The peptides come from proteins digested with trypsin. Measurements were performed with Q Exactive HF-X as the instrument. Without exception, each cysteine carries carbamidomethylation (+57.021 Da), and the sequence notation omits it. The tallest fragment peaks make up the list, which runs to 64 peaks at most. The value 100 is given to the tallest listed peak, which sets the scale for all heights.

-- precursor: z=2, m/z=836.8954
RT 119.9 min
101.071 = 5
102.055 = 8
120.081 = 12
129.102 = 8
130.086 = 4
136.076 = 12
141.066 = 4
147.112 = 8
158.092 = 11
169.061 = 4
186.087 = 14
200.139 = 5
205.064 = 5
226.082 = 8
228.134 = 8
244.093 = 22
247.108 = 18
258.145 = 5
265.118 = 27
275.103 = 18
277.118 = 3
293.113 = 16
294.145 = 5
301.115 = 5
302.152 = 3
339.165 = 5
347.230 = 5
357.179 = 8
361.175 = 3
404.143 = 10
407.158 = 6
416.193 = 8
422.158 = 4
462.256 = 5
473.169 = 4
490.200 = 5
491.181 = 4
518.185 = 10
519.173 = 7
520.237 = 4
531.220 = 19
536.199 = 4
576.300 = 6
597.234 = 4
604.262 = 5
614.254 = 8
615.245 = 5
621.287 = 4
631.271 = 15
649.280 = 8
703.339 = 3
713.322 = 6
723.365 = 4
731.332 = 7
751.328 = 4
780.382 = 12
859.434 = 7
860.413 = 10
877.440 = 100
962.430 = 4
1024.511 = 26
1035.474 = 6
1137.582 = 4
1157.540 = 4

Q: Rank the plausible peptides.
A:
1) EYENLFPGFNDTVK (0.99)

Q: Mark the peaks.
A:
* 877.440 = y8
* 265.118 = a2
* 1024.511 = y9
* 244.093 = internal-EN
* 531.220 = internal-PGFND
* 275.103 = b2-H2O
* 293.113 = b2
* 631.271 = b5-H2O
* 136.076 = immonium Y
* 780.382 = y7
* 120.081 = immonium F
* 518.185 = b4-H2O
* 404.143 = b3-H2O
* 860.413 = y8-NH3
* 226.082 = internal-EN-H2O
* 129.102 = y1-H2O
* 649.280 = b5
* 102.055 = a1
* 228.134 = internal-NL
* 357.179 = internal-ENL
* 147.112 = y1
* 416.193 = internal-PGFN
* 859.434 = y8-H2O
* 519.173 = b4-NH3
* 407.158 = internal-YEN
* 576.300 = y5
* 462.256 = y4
* 200.139 = internal-NL-CO
* 339.165 = internal-ENL-H2O
* 347.230 = y3
* 1137.582 = y10
* 130.086 = y1-NH3
* 723.365 = y6
* 536.199 = b4
* 621.287 = a5
* 422.158 = b3
* 520.237 = internal-YENL
* 302.152 = internal-FPG